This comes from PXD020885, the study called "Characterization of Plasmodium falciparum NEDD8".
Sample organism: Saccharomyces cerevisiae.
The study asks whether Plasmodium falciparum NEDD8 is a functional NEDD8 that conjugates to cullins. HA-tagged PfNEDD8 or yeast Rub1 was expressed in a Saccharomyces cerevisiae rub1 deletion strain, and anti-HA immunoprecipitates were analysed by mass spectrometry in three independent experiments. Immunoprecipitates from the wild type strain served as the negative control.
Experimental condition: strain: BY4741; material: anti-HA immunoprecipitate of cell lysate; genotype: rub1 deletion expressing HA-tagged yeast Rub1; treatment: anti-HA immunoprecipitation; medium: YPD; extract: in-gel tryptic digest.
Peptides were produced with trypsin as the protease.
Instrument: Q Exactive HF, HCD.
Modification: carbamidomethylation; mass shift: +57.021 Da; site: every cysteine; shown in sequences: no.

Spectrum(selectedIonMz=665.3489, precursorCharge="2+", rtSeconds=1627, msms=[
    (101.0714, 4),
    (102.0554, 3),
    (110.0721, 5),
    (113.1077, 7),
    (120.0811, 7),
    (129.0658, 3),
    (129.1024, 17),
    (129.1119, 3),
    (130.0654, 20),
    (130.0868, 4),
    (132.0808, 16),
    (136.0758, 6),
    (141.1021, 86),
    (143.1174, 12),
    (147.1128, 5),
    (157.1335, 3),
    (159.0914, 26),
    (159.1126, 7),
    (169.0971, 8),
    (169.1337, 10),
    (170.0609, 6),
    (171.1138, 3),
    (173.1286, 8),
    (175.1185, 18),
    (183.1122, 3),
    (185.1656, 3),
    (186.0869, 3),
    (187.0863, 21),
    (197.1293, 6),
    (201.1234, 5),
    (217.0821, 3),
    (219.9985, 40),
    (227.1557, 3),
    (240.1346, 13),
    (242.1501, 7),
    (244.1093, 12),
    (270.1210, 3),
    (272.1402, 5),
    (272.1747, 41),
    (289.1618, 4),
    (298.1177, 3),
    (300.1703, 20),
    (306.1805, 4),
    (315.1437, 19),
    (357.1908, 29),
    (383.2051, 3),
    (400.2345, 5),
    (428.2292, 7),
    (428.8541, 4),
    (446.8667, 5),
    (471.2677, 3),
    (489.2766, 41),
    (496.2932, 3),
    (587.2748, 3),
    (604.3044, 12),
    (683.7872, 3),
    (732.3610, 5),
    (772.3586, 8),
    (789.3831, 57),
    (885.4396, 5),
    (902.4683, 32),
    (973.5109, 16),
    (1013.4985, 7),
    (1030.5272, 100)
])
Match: LWGALGQDSLNR - very strong
Chemical formula: C58H92N18O18 | Share of listed intensity explained: 61% | Bonds covered: 9 of 11 | Protein match: NEDD8-activating enzyme E1 regulatory subunit (ULA1, Q12059) | Organism: Saccharomyces cerevisiae | Neutral mass: 1328.683 Da | Stretches of unproven order: L1-W2, S9-L10
Ion assignments:
- y10, 1030.5272
- y7, 789.3831
- a2, 272.1747
- y4, 489.2766
- y8, 902.4683
- b3, 357.1908
- W immonium, 159.0914
- b2, 300.1703
- internal WGA, 315.1437
- y1, 175.1185
- y9, 973.5109
- internal WG, 244.1093
- internal LG-CO, 143.1174
- y5, 604.3044
- internal SL-CO, 173.1286
- y7-NH3, 772.3586
- internal GAL, 242.1501
- b4, 428.2292
- y10-NH3, 1013.4985
- internal SL, 201.1234
- y6, 732.3610
- a4, 400.2345
- y8-NH3, 885.4396
- y2, 289.1618
- Q immonium, 101.0714
- internal LG, 171.1138
- internal SL-H2O, 183.1122
- y5-NH3, 587.2748
- y4-H2O, 471.2677
- R immonium, 129.1119
- internal GA, 129.0658
- internal GQ, 186.0869